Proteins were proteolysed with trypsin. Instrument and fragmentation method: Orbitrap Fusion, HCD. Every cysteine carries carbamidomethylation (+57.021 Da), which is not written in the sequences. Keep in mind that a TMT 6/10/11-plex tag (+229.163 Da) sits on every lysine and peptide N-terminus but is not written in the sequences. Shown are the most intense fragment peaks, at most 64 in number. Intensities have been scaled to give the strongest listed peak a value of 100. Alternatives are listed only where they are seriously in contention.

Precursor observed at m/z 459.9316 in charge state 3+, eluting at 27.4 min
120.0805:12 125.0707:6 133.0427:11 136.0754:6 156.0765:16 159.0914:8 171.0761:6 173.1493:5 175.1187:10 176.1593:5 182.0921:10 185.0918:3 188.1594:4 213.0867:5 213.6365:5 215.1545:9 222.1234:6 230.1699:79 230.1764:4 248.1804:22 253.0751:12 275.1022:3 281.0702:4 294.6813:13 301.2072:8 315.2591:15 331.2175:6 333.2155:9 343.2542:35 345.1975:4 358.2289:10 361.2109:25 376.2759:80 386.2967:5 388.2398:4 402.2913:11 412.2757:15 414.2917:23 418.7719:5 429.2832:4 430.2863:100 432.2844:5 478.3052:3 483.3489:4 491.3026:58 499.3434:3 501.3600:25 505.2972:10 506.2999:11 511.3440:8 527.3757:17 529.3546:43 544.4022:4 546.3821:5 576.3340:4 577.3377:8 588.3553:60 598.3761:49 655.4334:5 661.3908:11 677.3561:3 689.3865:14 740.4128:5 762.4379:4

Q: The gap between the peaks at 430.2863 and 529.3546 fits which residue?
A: Between the peaks lies a gap of 99.0683, matching valine (V), for which the residue mass is 99.0684.

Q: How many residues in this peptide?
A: Its length is 8 residues.

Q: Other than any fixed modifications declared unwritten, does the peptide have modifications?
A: The answer is no.

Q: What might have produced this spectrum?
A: LSVCTPDK
How sure: firm, 99%

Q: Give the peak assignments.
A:
376.2759,y1+
491.3026,y2+
588.3553,y3+
294.6813,y3++
343.2542,b1+
430.2863,b2+
529.3546,b3+
689.3865,b4+
412.2757,b2-H2O+
511.3440,b3-H2O+
315.2591,a1+
402.2913,a2+
501.3600,a3+
661.3908,a4+
185.0918,internal PD-CO
213.0867,internal PD
133.0427,C(cam) immonium
230.1699,cleaved tag

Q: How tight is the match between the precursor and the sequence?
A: The theoretical value, m/z 459.9319, yields a relative error of -0.7 ppm.